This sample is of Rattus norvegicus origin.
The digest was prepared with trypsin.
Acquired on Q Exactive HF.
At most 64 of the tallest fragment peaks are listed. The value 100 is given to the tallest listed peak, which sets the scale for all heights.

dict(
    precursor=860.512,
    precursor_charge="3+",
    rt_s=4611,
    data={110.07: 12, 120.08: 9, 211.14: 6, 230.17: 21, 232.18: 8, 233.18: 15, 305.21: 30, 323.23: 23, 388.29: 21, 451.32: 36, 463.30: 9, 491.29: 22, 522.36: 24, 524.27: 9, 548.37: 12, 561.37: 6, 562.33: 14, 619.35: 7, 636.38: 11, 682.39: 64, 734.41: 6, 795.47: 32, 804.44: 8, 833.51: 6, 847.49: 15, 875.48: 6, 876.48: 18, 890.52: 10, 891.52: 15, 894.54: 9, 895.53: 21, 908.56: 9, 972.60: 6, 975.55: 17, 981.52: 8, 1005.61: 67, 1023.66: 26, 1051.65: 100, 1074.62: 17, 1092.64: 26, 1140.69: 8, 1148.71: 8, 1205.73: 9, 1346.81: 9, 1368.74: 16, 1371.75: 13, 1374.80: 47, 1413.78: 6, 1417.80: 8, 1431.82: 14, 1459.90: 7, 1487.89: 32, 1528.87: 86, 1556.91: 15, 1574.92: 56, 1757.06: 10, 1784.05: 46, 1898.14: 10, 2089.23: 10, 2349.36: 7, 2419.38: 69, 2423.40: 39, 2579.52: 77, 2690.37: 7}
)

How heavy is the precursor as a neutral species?
Using (m/z − 1.00728) × 3, the mass is 2578.514 Da.

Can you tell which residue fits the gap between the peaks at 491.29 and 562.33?
Between the peaks lies a gap of 71.04, matching alanine (A), for which the residue mass is 71.04.

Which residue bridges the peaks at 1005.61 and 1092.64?
Observed 87.03, residue mass 87.03, matched to serine (S).

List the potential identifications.
(+304.21)-WAGK(+304.21)PPELSPLIC(+57.02)AK(+304.21)
ID confidence: 0.99

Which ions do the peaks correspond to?
* 451.32 = y1
* 522.36 = y2
* 682.39 = y3
* 795.47 = y4
* 908.56 = y5
* 1005.61 = y6
* 1092.64 = y7
* 1205.73 = y8
* 1431.82 = y10
* 1528.87 = y11
* 2089.23 = y14
* 491.29 = b1
* 562.33 = b2
* 619.35 = b3
* 1051.65 = b4
* 1148.71 = b5
* 1374.80 = b7
* 1487.89 = b8
* 1574.92 = b9
* 1898.14 = b12
* 1074.62 = y7-18
* 1556.91 = b9-18
* 463.30 = a1
* 1023.66 = a4
* 1346.81 = a7
* 1459.90 = a8
* 2579.52 = parent
* 211.14 = int PL
* 524.27 = int PPELS
* 561.37 = int AGK(+304.21)
* 305.21 = tag ion

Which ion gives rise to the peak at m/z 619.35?
At m/z 619.35 the ion is b3, which denotes the first 3 residues (WAG), charge 1+.